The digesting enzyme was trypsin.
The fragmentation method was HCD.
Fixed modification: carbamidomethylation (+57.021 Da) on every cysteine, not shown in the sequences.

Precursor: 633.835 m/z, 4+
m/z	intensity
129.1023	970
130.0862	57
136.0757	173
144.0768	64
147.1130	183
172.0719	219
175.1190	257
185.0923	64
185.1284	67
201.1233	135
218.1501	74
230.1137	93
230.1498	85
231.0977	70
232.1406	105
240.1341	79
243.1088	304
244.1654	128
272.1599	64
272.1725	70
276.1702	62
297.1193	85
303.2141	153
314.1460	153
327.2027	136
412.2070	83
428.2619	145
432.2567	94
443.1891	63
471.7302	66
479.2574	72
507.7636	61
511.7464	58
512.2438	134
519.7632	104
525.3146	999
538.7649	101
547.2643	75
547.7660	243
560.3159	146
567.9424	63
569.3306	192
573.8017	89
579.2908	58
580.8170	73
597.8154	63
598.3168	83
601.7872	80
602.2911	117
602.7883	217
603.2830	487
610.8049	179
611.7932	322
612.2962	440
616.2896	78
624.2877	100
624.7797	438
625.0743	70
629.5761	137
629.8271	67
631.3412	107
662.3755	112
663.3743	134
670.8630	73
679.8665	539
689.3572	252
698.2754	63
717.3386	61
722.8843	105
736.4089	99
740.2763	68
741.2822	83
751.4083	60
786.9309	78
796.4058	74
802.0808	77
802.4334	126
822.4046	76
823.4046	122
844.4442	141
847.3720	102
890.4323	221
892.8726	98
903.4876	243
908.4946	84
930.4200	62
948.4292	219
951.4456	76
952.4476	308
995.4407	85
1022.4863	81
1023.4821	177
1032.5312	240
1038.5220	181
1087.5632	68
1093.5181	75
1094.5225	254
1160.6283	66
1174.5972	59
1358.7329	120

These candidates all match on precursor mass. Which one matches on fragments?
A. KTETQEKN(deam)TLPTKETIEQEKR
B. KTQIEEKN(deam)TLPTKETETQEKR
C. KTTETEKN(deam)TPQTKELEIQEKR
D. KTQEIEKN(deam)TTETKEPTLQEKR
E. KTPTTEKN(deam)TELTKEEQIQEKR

Answer: A, KTETQEKN(deam)TLPTKETIEQEKR.

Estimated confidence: 0.99
Assignments: 175.12 is y1; 230.15 is b2; 303.21 is y2; 327.20 is int(PTK); 432.26 is y3; 471.73 is b8-H2O++; 507.76 is y8-H2O++; 560.32 is y4; 579.29 is b10-NH3++; 580.82 is y9++; 629.58 is precursor-NH3++++; 629.83 is precursor-NH3++++ M+1; 631.34 is y10++; 670.86 is y11-H2O++; 679.87 is y11++; 689.36 is y5; 717.34 is b6; 736.41 is y12++; 786.93 is y13++; 802.08 is y20+++; 844.44 is y14++; 903.49 is y7; 908.49 is y15++; 1032.53 is y8; 1087.56 is y18++; 1160.63 is y9; 1174.60 is b10; 1358.73 is y11